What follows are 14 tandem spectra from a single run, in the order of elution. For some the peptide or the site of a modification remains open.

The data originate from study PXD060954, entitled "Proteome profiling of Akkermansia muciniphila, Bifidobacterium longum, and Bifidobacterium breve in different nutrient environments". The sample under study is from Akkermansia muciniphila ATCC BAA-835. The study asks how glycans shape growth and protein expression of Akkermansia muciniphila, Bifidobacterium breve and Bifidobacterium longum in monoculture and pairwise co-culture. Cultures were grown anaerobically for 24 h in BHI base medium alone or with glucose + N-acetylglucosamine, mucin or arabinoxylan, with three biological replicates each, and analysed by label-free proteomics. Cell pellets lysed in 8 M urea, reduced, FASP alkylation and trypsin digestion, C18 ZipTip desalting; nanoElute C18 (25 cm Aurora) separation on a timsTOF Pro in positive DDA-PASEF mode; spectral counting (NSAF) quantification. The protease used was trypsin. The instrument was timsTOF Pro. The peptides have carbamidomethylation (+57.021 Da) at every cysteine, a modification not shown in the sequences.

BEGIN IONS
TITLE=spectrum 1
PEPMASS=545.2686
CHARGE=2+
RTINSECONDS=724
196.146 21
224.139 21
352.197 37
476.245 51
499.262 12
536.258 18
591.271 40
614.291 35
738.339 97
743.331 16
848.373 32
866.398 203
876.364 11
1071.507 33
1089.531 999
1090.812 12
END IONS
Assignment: no reliable match

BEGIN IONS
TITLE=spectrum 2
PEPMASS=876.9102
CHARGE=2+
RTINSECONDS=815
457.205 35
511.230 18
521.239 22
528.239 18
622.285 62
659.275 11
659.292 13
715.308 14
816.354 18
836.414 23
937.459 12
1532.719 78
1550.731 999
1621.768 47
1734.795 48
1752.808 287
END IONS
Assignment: MAPGTAEGTTTITQDMK (0.90)
Interpreted peaks:
- 511.230: b6-H2O
- 521.239: y4
- 622.285: y5
- 715.308: b8
- 816.354: b9
- 836.414: y7
- 937.459: y8
- 1532.719: y15-H2O
- 1550.731: y15
- 1621.768: y16
- 1752.808: parent

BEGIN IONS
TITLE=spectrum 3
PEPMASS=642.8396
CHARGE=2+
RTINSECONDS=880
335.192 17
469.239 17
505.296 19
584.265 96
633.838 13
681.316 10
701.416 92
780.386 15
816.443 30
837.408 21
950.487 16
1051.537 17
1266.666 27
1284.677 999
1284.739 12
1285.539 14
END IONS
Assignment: QS(-h2o)SALDPVGITSK (0.45); else QSS(-h2o)ALDPVGITSK (0.45)
These differ only in where the modification sits.
Interpreted peaks (first sequence):
- 335.192: y3
- 469.239: b5
- 505.296: y5
- 584.265: b6
- 633.838: parent-H2O 2+
- 681.316: b7
- 701.416: y7
- 780.386: b8
- 816.443: y8
- 837.408: b9
- 950.487: b10
- 1051.537: b11
- 1284.677: parent

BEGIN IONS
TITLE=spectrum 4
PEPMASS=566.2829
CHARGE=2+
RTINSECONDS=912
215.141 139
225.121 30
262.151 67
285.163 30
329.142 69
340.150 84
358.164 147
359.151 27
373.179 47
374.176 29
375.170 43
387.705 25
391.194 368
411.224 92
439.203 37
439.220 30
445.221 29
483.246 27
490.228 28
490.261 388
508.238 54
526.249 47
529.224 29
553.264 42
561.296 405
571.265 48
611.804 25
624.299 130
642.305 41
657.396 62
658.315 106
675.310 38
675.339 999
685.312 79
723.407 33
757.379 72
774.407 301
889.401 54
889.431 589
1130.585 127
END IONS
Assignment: ELDVNAVESR (0.99)
Interpreted peaks:
- 215.141: a2
- 225.121: b2-H2O
- 262.151: y2
- 329.142: int DVN
- 340.150: b3-H2O
- 358.164: b3
- 373.179: y3-H2O
- 387.705: y7 2+
- 391.194: y3
- 439.220: b4-H2O
- 445.221: y8 2+
- 490.261: y4
- 553.264: b5-H2O
- 561.296: y5
- 571.265: b5
- 624.299: b6-H2O
- 642.305: b6
- 658.315: y6-NH3
- 675.339: y6
- 757.379: y7-NH3
- 774.407: y7
- 889.431: y8

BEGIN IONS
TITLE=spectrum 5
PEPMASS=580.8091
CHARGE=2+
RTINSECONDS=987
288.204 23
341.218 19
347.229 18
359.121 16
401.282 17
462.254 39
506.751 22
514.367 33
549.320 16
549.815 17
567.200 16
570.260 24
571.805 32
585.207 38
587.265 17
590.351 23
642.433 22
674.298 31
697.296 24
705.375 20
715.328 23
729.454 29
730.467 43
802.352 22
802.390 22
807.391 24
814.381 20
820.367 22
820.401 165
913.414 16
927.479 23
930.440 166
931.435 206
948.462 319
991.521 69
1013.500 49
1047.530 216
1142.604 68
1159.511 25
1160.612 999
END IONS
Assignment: IVQDDKDLSK (0.99)
Interpreted peaks:
- 341.218: b3
- 347.229: y3
- 359.121: int QDD
- 462.254: y4
- 571.805: parent-H2O 2+
- 590.351: y5
- 705.375: y6
- 802.390: y7-H2O
- 814.381: b7
- 820.401: y7
- 927.479: b8
- 930.440: y8-H2O
- 931.435: y8-NH3
- 948.462: y8
- 1047.530: y9
- 1160.612: parent

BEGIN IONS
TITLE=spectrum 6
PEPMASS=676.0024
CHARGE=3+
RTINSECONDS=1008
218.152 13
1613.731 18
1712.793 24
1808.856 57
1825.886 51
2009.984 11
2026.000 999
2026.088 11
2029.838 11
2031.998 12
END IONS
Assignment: SIIVDQLGVESDKVTADAK plus a calcium ion in place of two protons (+37.947 Da), site not determined (0.40)
Interpreted peaks:
- 218.152: y2
- 1613.731: y15
- 1712.793: y16
- 1808.856: b17
- 1825.886: y17
- 2026.000: parent

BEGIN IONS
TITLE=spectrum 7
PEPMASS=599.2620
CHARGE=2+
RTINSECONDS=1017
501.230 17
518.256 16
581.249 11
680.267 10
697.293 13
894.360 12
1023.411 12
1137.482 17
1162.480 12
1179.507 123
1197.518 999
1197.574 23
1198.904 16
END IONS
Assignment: LINWDDVER + a calcium ion in place of two protons (+37.947 Da) (site open) (0.40)
Interpreted peaks:
- 501.230: y4-NH3
- 518.256: y4
- 680.267: b5
- 894.360: b7
- 1023.411: b8
- 1197.518: parent

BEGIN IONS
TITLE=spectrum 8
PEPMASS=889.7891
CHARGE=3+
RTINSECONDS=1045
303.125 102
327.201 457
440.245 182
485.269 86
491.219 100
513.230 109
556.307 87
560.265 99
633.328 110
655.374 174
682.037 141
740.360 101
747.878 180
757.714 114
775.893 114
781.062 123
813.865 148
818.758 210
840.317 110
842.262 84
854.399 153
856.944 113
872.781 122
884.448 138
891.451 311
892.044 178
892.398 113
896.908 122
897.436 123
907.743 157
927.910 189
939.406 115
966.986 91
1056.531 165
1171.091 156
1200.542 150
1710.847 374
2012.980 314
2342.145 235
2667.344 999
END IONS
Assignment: NVIASAVSSQPH(ox)PYASVAPISEAVEK (0.10); else NVIASAVSSQPHPYASVAP(ox)ISEAVEK (0.10); else NVIASAVSSQPHP(ox)YASVAPISEAVEK (0.10); else NVIASAVSSQP(ox)HPYASVAPISEAVEK (0.10)
These differ only in where the modification sits.
Interpreted peaks (first sequence):
- 303.125: int SSQ
- 327.201: b3
- 485.269: b5
- 556.307: b6
- 655.374: b7
- 1056.531: y20 2+
- 1171.091: y23 2+
- 1710.847: y16
- 2012.980: y19
- 2667.344: parent

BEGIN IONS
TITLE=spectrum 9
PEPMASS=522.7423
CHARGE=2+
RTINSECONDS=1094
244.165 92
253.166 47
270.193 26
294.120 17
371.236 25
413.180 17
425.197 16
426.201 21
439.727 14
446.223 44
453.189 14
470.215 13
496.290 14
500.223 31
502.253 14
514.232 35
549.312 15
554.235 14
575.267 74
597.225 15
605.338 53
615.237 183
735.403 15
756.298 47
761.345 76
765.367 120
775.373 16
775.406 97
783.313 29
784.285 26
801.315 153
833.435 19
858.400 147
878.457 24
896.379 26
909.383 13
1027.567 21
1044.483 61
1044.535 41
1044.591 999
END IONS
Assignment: WPWESDPK (0.99)
Interpreted peaks:
- 244.165: y2
- 413.180: int PWE
- 446.223: y4
- 470.215: b3
- 514.232: parent-NH3 2+
- 575.267: y5
- 615.237: int PWESD
- 761.345: y6
- 783.313: b6-H2O
- 801.315: b6
- 858.400: y7
- 1044.483: parent

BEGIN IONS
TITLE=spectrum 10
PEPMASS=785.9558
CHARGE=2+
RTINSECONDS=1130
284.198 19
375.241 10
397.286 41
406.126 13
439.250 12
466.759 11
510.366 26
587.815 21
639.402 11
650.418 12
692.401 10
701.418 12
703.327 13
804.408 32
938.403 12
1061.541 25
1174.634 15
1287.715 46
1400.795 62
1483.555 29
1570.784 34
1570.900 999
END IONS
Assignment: GILLLEKDDLSGAVK (0.90)
Interpreted peaks:
- 284.198: b3
- 397.286: b4
- 466.759: y9 2+
- 510.366: b5
- 587.815: y11 2+
- 639.402: b6
- 692.401: y13-NH3 2+
- 804.408: y8
- 1061.541: y10
- 1174.634: y11
- 1287.715: y12
- 1400.795: y13
- 1570.900: parent

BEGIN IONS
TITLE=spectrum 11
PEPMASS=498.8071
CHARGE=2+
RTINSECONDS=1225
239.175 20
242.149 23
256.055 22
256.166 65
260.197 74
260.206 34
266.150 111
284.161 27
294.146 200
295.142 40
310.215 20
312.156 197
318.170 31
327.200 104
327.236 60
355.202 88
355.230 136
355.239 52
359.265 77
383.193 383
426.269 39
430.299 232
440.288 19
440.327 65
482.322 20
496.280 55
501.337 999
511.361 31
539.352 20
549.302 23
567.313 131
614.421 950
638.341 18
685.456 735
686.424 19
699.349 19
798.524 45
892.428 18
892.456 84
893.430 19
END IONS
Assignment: (pyro)-ESLALAAVLK (0.55); else (pyro)-ESIALAAVLK (0.20)
I/L variants: identical fragment masses.
Interpreted peaks (first sequence):
- 242.149: int AAV
- 256.166: int ALA
- 260.197: y2
- 284.161: a3
- 294.146: b3-H2O
- 312.156: b3
- 327.200: int ALAA
- 359.265: y3
- 383.193: b4
- 430.299: y4
- 496.280: b5
- 501.337: y5
- 549.302: b6-H2O
- 567.313: b6
- 614.421: y6
- 638.341: b7
- 685.456: y7

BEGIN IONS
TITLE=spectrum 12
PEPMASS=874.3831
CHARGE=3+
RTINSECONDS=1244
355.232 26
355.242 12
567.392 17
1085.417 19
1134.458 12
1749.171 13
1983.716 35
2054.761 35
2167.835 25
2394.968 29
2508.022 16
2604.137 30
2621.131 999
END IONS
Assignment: LLQVLAPDEQGFYDEGMGETNEK + a calcium ion in place of two protons (+37.947 Da) (site open) (0.40)
Interpreted peaks:
- 355.232: b3
- 567.392: b5
- 1983.716: y17
- 2054.761: y18
- 2167.835: y19
- 2394.968: y21
- 2508.022: y22
- 2621.131: parent

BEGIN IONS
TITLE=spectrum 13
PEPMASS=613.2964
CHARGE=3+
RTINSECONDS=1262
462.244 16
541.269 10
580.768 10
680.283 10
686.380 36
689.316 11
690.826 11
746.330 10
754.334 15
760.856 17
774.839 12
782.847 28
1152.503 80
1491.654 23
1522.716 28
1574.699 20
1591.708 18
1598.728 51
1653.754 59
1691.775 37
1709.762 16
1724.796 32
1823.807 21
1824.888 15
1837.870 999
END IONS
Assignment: LAMAAFSPPLDPAGNTVK and a calcium ion in place of two protons (+37.947 Da), position not fixed by the fragments (0.40)
Interpreted peaks:
- 686.380: y7
- 690.826: y13 2+
- 1152.503: b11
- 1491.654: b15
- 1522.716: y15
- 1574.699: b16-H2O
- 1653.754: y16
- 1691.775: b17
- 1724.796: y17
- 1837.870: parent

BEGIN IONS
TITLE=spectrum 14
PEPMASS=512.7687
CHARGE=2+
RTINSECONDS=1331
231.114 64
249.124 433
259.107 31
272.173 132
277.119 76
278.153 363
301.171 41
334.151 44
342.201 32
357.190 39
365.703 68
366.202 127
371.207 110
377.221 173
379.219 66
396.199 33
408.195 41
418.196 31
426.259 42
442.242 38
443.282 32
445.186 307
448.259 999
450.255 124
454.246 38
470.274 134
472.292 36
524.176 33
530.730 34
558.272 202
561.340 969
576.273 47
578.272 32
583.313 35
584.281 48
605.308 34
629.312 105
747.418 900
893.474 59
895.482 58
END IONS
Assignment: EFWIAVMK picked at isotope +1 (0.99)
Interpreted peaks:
- 231.114: int VM
- 249.124: a2
- 259.107: b2-H2O
- 277.119: b2
- 278.153: y2
- 334.151: int FW
- 365.703: y6-NH3 2+
- 366.202: y6-NH3 2+ isotope
- 371.207: int WIA
- 377.221: y3
- 445.186: b3-H2O
- 448.259: y4
- 470.274: int WIAV
- 558.272: b4-H2O
- 561.340: y5
- 576.273: b4
- 629.312: b5-H2O
- 747.418: y6